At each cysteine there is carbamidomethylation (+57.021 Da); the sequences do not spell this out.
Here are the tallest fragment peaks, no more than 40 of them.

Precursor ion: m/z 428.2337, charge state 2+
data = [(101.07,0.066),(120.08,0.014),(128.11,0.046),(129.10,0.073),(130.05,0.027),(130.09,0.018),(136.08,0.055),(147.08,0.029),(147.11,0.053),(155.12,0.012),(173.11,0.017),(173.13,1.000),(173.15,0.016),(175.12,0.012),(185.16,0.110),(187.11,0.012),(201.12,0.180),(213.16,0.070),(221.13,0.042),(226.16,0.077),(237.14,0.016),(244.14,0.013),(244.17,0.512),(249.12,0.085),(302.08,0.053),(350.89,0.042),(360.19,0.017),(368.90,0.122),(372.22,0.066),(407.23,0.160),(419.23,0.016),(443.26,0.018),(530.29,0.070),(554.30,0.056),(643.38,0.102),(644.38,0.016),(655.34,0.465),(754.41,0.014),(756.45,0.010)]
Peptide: TVTFYPK
How sure: confident
PTMs: none; Chemical formula: C42H62N8O11; Share of listed intensity explained: 74%; Backbone bonds with an ion: 6 of 6; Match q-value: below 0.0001; Protein match: ATP-dependent zinc metalloprotease FtsH (ftsH, A0A3S6QMJ7); Residues: 676-682; Protein's organism: Liquorilactobacillus hordei; Order taken from the database: none
Labelled peaks:
120.08 imm(F)
129.10 y1-H2O
130.09 y1-NH3
136.08 imm(Y)
147.11 y1
173.13 a2
201.12 b2
221.13 int(TF-CO)
226.16 y2-H2O
244.17 y2
249.12 int(TF)
407.23 y3
419.23 precursor-H2O++
554.30 y4
655.34 y5
754.41 y6
Another precursor seems to contribute: VLISAPAGK (2+), giving b2 213.16, y4 372.22, y5 443.26, y6 530.29, y7 643.38

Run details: Conditions of this sample: organism: Liquorilactobacillus hordei; strain: TMW 1.1822; material: whole culture cells; treatment: none (single culture); time: 10 hour; medium: water kefir medium. Proteins were cut into peptides with trypsin. Instrument used: Q Exactive HF. Fragmentation used: HCD.